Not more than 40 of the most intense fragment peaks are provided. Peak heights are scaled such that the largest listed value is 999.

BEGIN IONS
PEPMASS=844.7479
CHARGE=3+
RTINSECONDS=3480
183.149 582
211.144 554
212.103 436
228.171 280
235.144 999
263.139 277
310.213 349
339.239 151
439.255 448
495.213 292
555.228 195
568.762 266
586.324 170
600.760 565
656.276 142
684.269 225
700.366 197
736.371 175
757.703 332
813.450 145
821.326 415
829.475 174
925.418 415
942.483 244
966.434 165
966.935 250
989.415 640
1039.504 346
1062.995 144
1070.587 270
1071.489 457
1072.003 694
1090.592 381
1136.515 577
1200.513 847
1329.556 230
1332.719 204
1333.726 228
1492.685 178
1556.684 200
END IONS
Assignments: y4 = 555.228 | y5 +E = 684.269 | y6 +H = 821.326 | y8 +PA = 989.415 | y8 2+ = 495.213 | y10 +PN = 1200.513 | y10 2+ = 600.760 | y11 +E = 1329.556 | y14 +GGI = 1556.684 | y17 2+ +VEF = 966.434 | b2 +YV = 263.139 | b7 = 829.475 | b10 +FGG = 1090.592 | b12 +IE = 1332.719 | y8-CH4SO = 925.418 | y10-CH4SO = 1136.515 | y10-CH4SO 2+ = 568.762 | y11-H2O 2+ = 656.276 | y14-CH4SO = 1492.685 | y19-NH3 2+ = 1062.995 | a2 = 235.144 | internal PI-CO = 183.149 | internal PI = 211.144 | internal PN = 212.103 | internal VK = 228.171 | internal PIV = 310.213 | internal KPI = 339.239 | internal PIVE = 439.255 | internal PIVEF = 586.324 | y17 2+ 13C = 966.935 | b12 13C = 1333.726
Rank 1: YVKPIVEFGGIEPNPAHETC[Carbamidomethyl]M[Oxidation]K
P(correct): 99%
Runners-up: none close
Elemental formula: C113H174N28O34S2
Theoretical neutral mass: 2531.2189 Da
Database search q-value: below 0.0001
From protein: Alcohol dehydrogenase, putative (EHI_125950, C4LVY0)
Location: 58-79
Observed mass: 2531.222 Da

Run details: Origin (species): Entamoeba histolytica HM-1:IMSS. Recorded for this sample: strain: HM-1:IMSS; material: trophozoites; genotype: HA-EhRacM overexpression; treatment: DSP crosslinking; medium: BIS medium; extract: anti-HA co-immunoprecipitation eluate. Protein cleavage by trypsin. The mass spectrometer was Orbitrap Fusion Lumos.